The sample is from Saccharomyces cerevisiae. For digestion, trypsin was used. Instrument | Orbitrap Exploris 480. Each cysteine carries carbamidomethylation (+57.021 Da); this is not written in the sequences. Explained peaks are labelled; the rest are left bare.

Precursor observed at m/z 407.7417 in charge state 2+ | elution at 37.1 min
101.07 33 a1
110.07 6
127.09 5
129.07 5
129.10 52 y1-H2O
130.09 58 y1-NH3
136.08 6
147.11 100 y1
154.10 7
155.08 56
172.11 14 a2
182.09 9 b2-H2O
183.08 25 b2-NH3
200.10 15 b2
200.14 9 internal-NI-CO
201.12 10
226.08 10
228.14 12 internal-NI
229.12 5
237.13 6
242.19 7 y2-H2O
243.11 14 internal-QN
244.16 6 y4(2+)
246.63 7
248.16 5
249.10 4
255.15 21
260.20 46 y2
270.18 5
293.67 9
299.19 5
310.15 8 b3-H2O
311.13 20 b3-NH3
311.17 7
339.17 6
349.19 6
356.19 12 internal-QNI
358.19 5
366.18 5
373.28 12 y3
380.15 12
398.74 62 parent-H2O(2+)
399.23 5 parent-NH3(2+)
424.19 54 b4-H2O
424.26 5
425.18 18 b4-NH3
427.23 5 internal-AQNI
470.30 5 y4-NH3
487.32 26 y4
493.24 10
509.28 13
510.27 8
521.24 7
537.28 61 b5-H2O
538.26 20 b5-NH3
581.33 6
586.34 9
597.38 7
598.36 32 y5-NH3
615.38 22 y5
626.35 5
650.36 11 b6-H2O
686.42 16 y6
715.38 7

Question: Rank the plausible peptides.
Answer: QAQNIIK (firm)

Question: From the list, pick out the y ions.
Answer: y1, y2, y3, y4, y5 and y6.

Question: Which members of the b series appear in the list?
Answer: b2.

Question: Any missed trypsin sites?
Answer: None present.

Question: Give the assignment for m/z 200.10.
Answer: The ion b2 accounts for m/z 200.10: the first 2 residues (QA), charge 1+.